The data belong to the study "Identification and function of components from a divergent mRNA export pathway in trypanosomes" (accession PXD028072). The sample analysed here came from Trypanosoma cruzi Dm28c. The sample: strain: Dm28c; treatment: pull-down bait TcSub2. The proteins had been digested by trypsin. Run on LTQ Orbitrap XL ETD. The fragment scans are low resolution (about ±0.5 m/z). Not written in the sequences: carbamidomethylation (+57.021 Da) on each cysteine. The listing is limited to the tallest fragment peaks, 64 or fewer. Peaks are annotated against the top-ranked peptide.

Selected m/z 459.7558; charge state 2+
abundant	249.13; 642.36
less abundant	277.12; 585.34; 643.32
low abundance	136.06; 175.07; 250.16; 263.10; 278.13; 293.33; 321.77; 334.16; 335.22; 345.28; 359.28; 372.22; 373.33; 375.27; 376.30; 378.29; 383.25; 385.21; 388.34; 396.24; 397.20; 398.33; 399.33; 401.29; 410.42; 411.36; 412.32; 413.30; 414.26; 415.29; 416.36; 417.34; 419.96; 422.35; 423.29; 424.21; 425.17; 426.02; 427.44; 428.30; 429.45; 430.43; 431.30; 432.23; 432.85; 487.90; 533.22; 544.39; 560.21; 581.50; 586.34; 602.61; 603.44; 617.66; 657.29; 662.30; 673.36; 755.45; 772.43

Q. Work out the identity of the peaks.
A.
175.07 y1
359.28 y3
585.34 y5
642.36 y6
755.45 y7
277.12 b2
334.16 b3
431.30 b4
560.21 b5
413.30 b4-H2O
249.13 a2
586.34 y5 iso1
643.32 y6 iso1

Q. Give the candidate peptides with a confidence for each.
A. YLGPEALR, probability 99%

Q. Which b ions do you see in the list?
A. b2, b3, b4 and b5.